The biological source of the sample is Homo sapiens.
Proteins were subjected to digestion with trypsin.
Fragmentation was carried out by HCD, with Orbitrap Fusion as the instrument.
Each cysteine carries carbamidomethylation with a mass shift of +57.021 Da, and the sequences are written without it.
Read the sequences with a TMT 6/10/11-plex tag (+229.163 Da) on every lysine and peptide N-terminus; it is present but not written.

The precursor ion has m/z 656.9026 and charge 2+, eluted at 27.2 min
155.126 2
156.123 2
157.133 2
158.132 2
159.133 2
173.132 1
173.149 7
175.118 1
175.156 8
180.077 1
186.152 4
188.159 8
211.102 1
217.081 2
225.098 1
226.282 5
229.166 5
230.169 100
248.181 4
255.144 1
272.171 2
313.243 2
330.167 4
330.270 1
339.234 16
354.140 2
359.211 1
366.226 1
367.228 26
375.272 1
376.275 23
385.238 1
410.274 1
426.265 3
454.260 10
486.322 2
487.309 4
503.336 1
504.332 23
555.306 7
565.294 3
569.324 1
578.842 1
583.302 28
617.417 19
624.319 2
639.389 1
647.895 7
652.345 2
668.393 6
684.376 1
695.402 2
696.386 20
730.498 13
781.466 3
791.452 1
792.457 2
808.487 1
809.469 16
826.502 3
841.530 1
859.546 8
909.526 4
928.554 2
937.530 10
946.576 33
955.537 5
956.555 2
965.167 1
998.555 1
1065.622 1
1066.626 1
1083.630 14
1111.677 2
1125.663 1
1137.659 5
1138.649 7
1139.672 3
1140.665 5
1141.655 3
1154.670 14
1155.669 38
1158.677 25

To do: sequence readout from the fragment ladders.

Precursor: m/z 656.9026; charge: 2+; neutral mass: 1311.791 Da.

From a start of water plus a proton (19.018), the y ions read from the C-terminal end:
y1 376.275: +357.257 = K(+229.16)
y2 504.332: +128.057 = Q
y3 617.417: +113.085 = L/I
y4 730.498: +113.081 = L/I
y5 859.546: +129.048 = E
y6 946.576: +87.030 = S
Mass difference, last y ion to MH+: 366.22 = H with the terminal +229.16

b series, N-terminal residue first, counted from a proton (1.007):
b1 367.228: +366.221 = H with the terminal +229.16
b2 454.260: +87.032 = S
b3 583.302: +129.042 = E
b4 696.386: +113.084 = L/I
b5 809.469: +113.083 = L/I
b6 937.530: +128.061 = Q
How far from the last b ion to MH+ minus water? 357.26 = K(+229.16)

The matched peptide is HSELLQK, calculated mass 1311.792 Da. The masses do not tell L from I, so that choice is not read from the ladders.

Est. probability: 99%
Peak assignments: whole tag 230.169; y6 946.576; b3 583.302; b1 367.228; y2 504.332; y1 376.275; b4 696.386; y3 617.417; b5 809.469; a1 339.234; y4 730.498; b2 454.260; b6 937.530; y5 859.546; precursor-H2O²⁺ 647.895; a3 555.306; a4 668.393; SEL internal 330.167; y2-NH3 487.309; a2 426.265; b3-H2O 565.294; SE internal 217.081; y2-H2O 486.322; y5-H2O 841.530; b5-H2O 791.452